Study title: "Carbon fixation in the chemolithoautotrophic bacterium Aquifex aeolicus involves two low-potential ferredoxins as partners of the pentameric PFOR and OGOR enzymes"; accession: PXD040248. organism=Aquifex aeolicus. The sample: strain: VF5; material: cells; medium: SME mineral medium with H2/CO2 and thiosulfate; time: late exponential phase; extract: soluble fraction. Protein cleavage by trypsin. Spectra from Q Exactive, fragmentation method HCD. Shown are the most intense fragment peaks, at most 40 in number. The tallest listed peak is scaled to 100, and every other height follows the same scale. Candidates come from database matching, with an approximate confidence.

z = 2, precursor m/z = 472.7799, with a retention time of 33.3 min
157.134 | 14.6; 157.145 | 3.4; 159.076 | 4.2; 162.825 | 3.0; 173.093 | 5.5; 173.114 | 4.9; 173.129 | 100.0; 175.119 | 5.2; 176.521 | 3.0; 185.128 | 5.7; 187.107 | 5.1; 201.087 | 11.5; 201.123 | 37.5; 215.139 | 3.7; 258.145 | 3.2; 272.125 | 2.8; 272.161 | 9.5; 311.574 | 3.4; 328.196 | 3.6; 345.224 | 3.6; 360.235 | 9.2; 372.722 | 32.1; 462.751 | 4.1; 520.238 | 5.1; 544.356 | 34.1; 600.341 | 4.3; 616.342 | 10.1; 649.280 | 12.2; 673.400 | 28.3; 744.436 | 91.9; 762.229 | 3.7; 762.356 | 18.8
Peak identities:
mz,ion
157.134,internal-IA-CO
173.093,internal-AE-CO
173.129,a2
185.128,internal-IA
201.087,internal-AE
201.123,b2
272.125,internal-AEA
272.161,b3
328.196,y6-H2O^2
360.235,y3
372.722,y7^2
544.356,y5
673.400,y6
744.436,y7
Possible sequences:
1) SIAEALGRK: almost certain, 98%
PTMs: none
Chemical formula: C40H73N13O13
Theoretical neutral mass: 943.5451 Da
Precursor error: +0.2 ppm
Matched intensity: 79%
Backbone bonds with an ion: 4 of 8
Source protein: Lon protease (lon, O66605)
Residues: 382-390